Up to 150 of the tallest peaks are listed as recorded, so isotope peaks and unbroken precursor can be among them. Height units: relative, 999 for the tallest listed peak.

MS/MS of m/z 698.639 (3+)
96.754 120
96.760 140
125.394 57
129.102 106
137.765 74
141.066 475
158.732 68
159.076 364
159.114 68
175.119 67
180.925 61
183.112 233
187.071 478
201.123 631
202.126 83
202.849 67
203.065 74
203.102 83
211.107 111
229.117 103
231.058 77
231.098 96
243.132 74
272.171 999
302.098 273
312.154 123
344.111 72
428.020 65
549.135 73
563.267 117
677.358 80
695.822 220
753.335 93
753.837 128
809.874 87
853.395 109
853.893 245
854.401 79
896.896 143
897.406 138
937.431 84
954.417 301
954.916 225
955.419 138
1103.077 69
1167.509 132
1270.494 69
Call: ADDSSLDQETSRDC[Carbamidomethyl]IEPR
Probability: 90%
Other contenders: nothing close
Mods: carbamidomethylation on C14
Monoisotopic mass: 2092.8967 Da
Share of listed intensity explained: 63%
Observed mass: 2092.895 Da
Order not shown by the fragments: A1-D2, Q8-E16
Fragment assignments: a2 159.076, y1 175.119, internal SL-H2O 183.112, b2 187.071, internal SL 201.123, internal SL 13C 202.126, internal DS 203.065, internal ET-CO 203.102, internal LD 229.117, internal DD 231.058, internal ET 231.098, internal IE 243.132, y2 272.171, b3 302.098, y11 2+ 695.822, y12 2+ 753.335, y12 2+ 13C 753.837, y13 2+ 809.874, y14 2+ 853.395, y16 2+ 954.417, y16 2+ 13C 954.916, y16 2+ 13C2 955.419

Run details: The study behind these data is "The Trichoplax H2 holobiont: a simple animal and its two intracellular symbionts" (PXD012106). Derived from Trichoplax sp. H2. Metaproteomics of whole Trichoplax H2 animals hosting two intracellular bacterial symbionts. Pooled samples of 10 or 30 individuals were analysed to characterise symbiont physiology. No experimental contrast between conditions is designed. The sample: material: whole animals. Protein cleavage by trypsin. Spectra from Q Exactive, fragmentation method HCD.